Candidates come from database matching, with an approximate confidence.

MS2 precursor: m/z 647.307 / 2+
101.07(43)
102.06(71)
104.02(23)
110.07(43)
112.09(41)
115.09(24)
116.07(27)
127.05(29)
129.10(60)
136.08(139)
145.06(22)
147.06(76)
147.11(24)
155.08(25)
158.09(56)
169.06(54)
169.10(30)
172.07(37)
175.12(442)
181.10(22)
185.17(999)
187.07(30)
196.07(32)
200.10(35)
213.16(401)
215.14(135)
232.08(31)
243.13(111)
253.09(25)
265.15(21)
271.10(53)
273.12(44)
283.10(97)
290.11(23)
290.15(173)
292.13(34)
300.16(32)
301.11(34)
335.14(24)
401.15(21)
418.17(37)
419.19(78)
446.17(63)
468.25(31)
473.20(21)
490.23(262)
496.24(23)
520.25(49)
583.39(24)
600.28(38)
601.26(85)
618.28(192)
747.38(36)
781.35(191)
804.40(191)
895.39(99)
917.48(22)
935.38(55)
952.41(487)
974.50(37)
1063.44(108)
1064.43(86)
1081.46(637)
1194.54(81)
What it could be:
- VLEGNYQAEDR | confident
Modifications: none
Share of listed intensity explained: 86%
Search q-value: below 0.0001
Protein match: NAD kinase (nadK, Q7WGH8)
Residues: 114-124
Organism: Bordetella bronchiseptica
Residues whose order the peaks leave open: none
Ions assigned: 175.12: y1 +R | 290.15: y2 +D | 419.19: y3 +E | 490.23: y4 +A | 618.28: y5 +Q | 781.35: y6 +Y | 895.39: y7 +N | 952.41: y8 +G | 1081.46: y9 +E | 1194.54: y10 +L | 213.16: b2 +VL | 804.40: b7 | 158.09: y1-NH3 | 273.12: y2-NH3 | 473.20: y4-NH3 | 600.28: y5-H2O | 601.26: y5-NH3 | 935.38: y8-NH3 | 1063.44: y9-H2O | 1064.43: y9-NH3 | 496.24: b5-NH3 | 185.17: a2 | 169.06: internal EG-H2O | 172.07: internal GN | 187.07: internal EG | 200.10: internal QA | 215.14: internal LE-CO | 243.13: internal LE | 283.10: internal EGN-H2O | 292.13: internal YQ | 300.16: internal LEG | 301.11: internal EGN | 335.14: internal GNY | 101.07: imm Q | 102.06: imm E | 112.09: imm R-NH3 | 136.08: imm Y

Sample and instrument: Origin (species): Bordetella bronchiseptica. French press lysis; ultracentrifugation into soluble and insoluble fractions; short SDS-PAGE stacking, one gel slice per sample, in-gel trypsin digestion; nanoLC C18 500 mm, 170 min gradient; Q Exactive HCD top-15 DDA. Proteins were subjected to digestion with trypsin. MS used: Q Exactive.